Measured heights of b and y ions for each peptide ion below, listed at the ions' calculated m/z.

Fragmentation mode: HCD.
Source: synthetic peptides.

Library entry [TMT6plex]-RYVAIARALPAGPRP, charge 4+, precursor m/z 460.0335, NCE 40
<peak mz="116.071" i="32"/> <y1> | <peak mz="193.639" i="29"/> <b1(2+)> | <peak mz="249.145" i="3"/> <y5(2+)> | <peak mz="272.172" i="5"/> <y2> |
<peak mz="275.171" i="6"/> <b2(2+)> | <peak mz="297.672" i="22"/> <y6(2+)> | <peak mz="324.705" i="5"/> <b3(2+)> | <peak mz="353.892" i="51"/> <b7(3+)> |
<peak mz="360.224" i="18"/> <b4(2+)> | <peak mz="377.571" i="13"/> <b8(3+)> | <peak mz="386.271" i="8"/> <b1> | <peak mz="415.266" i="19"/> <b9(3+)> |
<peak mz="416.766" i="34"/> <b5(2+)> | <peak mz="426.246" i="37"/> <y4> | <peak mz="447.617" i="20"/> <b10(3+)> | <peak mz="452.284" i="33"/> <b6(2+)> |
<peak mz="467.783" i="4"/> <y9(2+)> | <peak mz="471.296" i="19"/> <b11(3+)> | <peak mz="490.303" i="57"/> <b12(3+)> | <peak mz="497.283" i="68"/> <y5> |
<peak mz="503.301" i="16"/> <y10(2+)> | <peak mz="522.654" i="5"/> <b13(3+)> | <peak mz="530.335" i="8"/> <b7(2+)> | <peak mz="549.335" i="3"/> <b2> |
<peak mz="559.843" i="24"/> <y11(2+)> | <peak mz="565.853" i="4"/> <b8(2+)> | <peak mz="594.336" i="100"/> <y6> | <peak mz="595.362" i="65"/> <y12(2+)> |
<peak mz="622.395" i="5"/> <b9(2+)> | <peak mz="644.896" i="11"/> <y13(2+)> | <peak mz="706.440" i="4"/> <b11(2+)> | <peak mz="707.420" i="10"/> <y7> |
<peak mz="719.440" i="8"/> <b4> | <peak mz="726.428" i="14"/> <y14(2+)> | <peak mz="734.951" i="14"/> <b12(2+)> | <peak mz="778.457" i="18"/> <y8> |
<peak mz="832.524" i="5"/> <b5> | <peak mz="903.561" i="5"/> <b6>

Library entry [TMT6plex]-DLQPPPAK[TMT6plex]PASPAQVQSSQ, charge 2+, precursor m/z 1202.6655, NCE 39
<peak mz="147.076" i="7"/> <y1> | <peak mz="234.108" i="5"/> <y2> | <peak mz="321.140" i="3"/> <y3> | <peak mz="345.197" i="95"/> <b1> |
<peak mz="449.199" i="2"/> <y4> | <peak mz="458.281" i="62"/> <b2> | <peak mz="586.340" i="100"/> <b3> | <peak mz="683.393" i="13"/> <b4> |
<peak mz="737.445" i="3"/> <b10(2+)> | <peak mz="780.445" i="2"/> <b5> | <peak mz="780.961" i="3"/> <b11(2+)> | <peak mz="844.416" i="2"/> <y8> |
<peak mz="865.006" i="2"/> <b13(2+)> | <peak mz="929.035" i="1"/> <b14(2+)> | <peak mz="948.535" i="3"/> <b7> | <peak mz="978.570" i="1"/> <b15(2+)> |
<peak mz="1099.538" i="2"/> <y11> | <peak mz="1305.793" i="3"/> <b8> | <peak mz="1456.796" i="1"/> <y12> | <peak mz="1818.991" i="1"/> <y16>

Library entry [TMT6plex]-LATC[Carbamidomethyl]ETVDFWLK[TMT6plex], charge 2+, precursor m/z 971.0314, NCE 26
<peak mz="343.254" i="45"/> <b1> | <peak mz="376.276" i="72"/> <y1> | <peak mz="414.291" i="36"/> <b2> | <peak mz="489.360" i="36"/> <y2> |
<peak mz="515.339" i="17"/> <b3> | <peak mz="804.412" i="21"/> <b5> | <peak mz="822.508" i="96"/> <y4> | <peak mz="905.460" i="15"/> <b6> |
<peak mz="937.534" i="26"/> <y5> | <peak mz="1004.528" i="22"/> <b7> | <peak mz="1036.603" i="14"/> <y6> | <peak mz="1119.555" i="100"/> <b8> |
<peak mz="1137.651" i="19"/> <y7> | <peak mz="1266.624" i="32"/> <b9> | <peak mz="1426.724" i="14"/> <y9> | <peak mz="1452.703" i="25"/> <b10> |
<peak mz="1527.771" i="27"/> <y10> | <peak mz="1565.787" i="27"/> <b11> | <peak mz="1598.809" i="30"/> <y11>

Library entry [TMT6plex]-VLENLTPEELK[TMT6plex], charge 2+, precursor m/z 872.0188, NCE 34
<peak mz="329.239" i="62"/> <b1> | <peak mz="376.276" i="39"/> <y1> | <peak mz="422.753" i="1"/> <y5(2+)> | <peak mz="442.323" i="31"/> <b2> |
<peak mz="489.360" i="27"/> <y2> | <peak mz="571.365" i="36"/> <b3> | <peak mz="618.402" i="17"/> <y3> | <peak mz="685.408" i="37"/> <b4> |
<peak mz="747.445" i="4"/> <y4> | <peak mz="798.492" i="36"/> <b5> | <peak mz="844.498" i="100"/> <y5> | <peak mz="899.540" i="54"/> <b6> |
<peak mz="945.545" i="31"/> <y6> | <peak mz="1058.630" i="9"/> <y7> | <peak mz="1125.635" i="5"/> <b8> | <peak mz="1172.672" i="14"/> <y8> |
<peak mz="1254.678" i="8"/> <b9> | <peak mz="1301.715" i="9"/> <y9> | <peak mz="1367.762" i="4"/> <b10> | <peak mz="1414.799" i="13"/> <y10>